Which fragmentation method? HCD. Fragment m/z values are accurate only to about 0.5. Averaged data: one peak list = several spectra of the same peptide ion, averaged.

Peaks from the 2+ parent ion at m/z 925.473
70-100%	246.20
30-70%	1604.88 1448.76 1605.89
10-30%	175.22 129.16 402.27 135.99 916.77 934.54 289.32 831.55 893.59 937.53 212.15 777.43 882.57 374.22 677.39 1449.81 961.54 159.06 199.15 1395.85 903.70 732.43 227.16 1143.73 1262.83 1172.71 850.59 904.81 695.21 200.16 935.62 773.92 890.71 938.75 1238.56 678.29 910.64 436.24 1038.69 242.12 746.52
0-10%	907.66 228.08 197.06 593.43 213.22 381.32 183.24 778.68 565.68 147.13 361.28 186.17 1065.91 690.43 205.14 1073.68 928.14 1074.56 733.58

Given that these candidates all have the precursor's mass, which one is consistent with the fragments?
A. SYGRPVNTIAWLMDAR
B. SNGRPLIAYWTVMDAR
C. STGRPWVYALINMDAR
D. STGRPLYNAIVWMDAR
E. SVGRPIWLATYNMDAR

D

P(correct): 99%
Identified fragments:
- y1, 175.22
- y3, 361.28
- y6, 777.43
- y8, 961.54
- y10, 1238.56
- y12, 1448.76
- y13, 1604.88
- y14^2, 831.55
- b4, 402.27
- b10, 1073.68
- b11, 1172.71
- a4, 374.22
- y2 or b3, 246.20
- precursor-H2O^2, 916.77
- immonium Y, 135.99
- immonium W, 159.06
- y12 M+1, 1449.81
- y13 M+1, 1605.89